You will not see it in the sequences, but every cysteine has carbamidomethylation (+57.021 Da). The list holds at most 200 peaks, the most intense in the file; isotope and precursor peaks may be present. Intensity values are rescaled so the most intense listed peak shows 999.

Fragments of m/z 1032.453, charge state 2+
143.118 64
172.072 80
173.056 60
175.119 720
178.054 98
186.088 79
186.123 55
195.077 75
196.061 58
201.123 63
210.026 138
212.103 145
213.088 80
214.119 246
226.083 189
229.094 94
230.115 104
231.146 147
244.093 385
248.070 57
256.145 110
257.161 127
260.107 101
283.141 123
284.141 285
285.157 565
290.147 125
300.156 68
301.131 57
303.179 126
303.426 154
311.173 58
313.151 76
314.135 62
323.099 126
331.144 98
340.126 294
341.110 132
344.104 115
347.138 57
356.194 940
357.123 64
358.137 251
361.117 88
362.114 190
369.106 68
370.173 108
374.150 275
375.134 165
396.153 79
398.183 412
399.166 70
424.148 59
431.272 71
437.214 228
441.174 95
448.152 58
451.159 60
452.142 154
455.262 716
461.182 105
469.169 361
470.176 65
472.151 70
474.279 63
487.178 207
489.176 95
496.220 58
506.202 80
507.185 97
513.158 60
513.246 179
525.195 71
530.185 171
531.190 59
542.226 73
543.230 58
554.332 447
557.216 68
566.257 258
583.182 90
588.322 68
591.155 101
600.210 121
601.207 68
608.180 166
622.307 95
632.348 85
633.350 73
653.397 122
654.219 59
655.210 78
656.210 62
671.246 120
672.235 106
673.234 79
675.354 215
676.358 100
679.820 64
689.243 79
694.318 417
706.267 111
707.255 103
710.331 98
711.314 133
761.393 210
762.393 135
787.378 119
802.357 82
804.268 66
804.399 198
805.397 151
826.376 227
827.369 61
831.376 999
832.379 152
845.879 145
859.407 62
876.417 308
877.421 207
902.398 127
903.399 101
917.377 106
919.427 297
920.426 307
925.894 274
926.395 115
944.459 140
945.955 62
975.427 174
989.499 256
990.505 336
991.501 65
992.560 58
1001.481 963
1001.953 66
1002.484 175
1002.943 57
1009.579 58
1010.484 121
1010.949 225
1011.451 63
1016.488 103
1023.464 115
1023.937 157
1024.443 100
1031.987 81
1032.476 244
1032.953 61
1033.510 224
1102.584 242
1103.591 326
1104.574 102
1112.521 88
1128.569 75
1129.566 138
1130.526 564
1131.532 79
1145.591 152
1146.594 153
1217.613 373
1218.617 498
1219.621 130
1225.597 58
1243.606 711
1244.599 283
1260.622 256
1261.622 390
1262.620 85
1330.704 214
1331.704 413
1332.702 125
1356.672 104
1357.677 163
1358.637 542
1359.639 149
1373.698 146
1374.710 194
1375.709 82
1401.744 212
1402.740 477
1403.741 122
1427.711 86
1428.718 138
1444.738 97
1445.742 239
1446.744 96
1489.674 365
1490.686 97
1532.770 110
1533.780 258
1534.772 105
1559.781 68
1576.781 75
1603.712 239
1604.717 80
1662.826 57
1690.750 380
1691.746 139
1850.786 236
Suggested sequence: (carb)-AVCSNMDLEGIHQEFDR
How sure: fairly confident
Elemental formula: C84H130N26O31S2
Calculated mass: 2062.8837 Da
Cleavages seen: 16 of 16
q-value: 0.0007
Protein match: Putative Ferredoxin-NADP(+) reductase (NITINOP_2791, A0A0S4KTH1)
Species: Candidatus Nitrospira
Order taken from the database: none
Assignments: 175.119: y1; 186.123: a2; 214.119: b2; 290.147: y2; 300.156: int. LEG; 344.104: int. CSN-H2O; 347.138: int. VCS; 361.117: int. NMD; 362.114: int. CSN; 374.150: b3; 437.214: y3; 448.152: int. SNMD; 461.182: b4; 557.216: b5-H2O; 566.257: y4; 622.307: y10²⁺; 679.820: y11²⁺; 689.243: b6-NH3; 694.318: y5; 706.267: b6; 802.357: y13²⁺; 804.268: b7-NH3; 831.376: y6; 832.379: y6 isotope; 845.879: y14²⁺; 917.377: y15-NH3²⁺; 925.894: y15²⁺; 926.395: y15²⁺ isotope; 944.459: y7; 975.427: y16²⁺; 1001.481: y8; 1002.484: y8 isotope; 1023.937: prec-NH3²⁺; 1024.443: prec-NH3²⁺ isotope; 1112.521: y9-H2O; 1130.526: y9; 1131.532: y9 isotope; 1225.597: y10-H2O; 1243.606: y10; 1244.599: y10 isotope; 1358.637: y11; 1359.639: y11 isotope; 1489.674: y12; 1490.686: y12 isotope; 1603.712: y13; 1604.717: y13 isotope; 1690.750: y14; 1691.746: y14 isotope; 1850.786: y15

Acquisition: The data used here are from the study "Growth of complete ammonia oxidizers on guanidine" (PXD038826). In terms of species, the sample is from Candidatus Nitrospira inopinata. The protease here was trypsin. The fragmentation method was HCD, and the measurements were made on Q Exactive HF.